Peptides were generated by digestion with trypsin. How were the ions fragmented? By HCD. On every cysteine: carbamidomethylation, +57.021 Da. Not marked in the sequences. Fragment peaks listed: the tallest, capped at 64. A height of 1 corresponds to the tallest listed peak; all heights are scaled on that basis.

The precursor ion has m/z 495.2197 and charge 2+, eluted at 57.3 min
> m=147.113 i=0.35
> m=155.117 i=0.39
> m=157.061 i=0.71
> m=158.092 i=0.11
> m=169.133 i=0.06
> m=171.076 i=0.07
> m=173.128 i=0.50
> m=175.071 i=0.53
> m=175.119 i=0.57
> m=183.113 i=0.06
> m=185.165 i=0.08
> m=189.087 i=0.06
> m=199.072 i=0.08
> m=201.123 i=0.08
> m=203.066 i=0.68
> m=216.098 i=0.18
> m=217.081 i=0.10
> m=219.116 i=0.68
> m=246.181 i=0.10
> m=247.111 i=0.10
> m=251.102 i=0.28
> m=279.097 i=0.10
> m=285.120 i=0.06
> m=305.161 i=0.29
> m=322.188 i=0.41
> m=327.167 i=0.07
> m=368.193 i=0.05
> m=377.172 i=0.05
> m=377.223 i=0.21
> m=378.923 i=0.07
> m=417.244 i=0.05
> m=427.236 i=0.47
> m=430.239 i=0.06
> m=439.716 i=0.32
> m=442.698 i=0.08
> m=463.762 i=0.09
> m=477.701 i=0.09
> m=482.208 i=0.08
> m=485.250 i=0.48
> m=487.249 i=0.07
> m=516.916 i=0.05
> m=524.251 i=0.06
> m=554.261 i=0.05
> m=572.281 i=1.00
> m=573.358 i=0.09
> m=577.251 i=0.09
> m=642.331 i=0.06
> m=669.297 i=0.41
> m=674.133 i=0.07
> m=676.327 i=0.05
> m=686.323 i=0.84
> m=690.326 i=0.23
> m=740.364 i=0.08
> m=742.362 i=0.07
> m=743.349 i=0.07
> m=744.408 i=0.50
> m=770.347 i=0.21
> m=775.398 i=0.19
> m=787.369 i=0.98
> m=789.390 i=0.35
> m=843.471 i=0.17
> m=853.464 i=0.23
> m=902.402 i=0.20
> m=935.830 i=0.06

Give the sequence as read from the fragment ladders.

The neutral mass of the precursor (m/z 495.2197, 2+) is 988.425 Da.

y ladder, starting at 19.018 for water plus a proton, read from the C-terminus:
y1 175.119: +156.101 = R
y2 322.188: +147.069 = F
y3 485.250: +163.062 = Y
y4 572.281: +87.031 = S
y5 686.323: +114.042 = N
y6 787.369: +101.046 = T
y7 902.402: +115.033 = D
Mass difference, last y ion to MH+: 87.03 = S

The matched peptide reads SDTNSYFR and has a calculated mass of 988.425 Da.

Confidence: 0.99
Identified fragments: y1-NH3+ (158.092); a2+ (175.071); y1+ (175.119); int(DT-CO) (189.087); int(DT-H2O) (199.072); b2+ (203.066); int(TN) (216.098); int(DT) (217.081); int(SY) (251.102); y2-NH3+ (305.161); y2+ (322.188); y7-H2O++ (442.698); y3+ (485.250); y4+ (572.281); y5-NH3+ (669.297); y5+ (686.323); y6-NH3+ (770.347); y6+ (787.369); y7+ (902.402)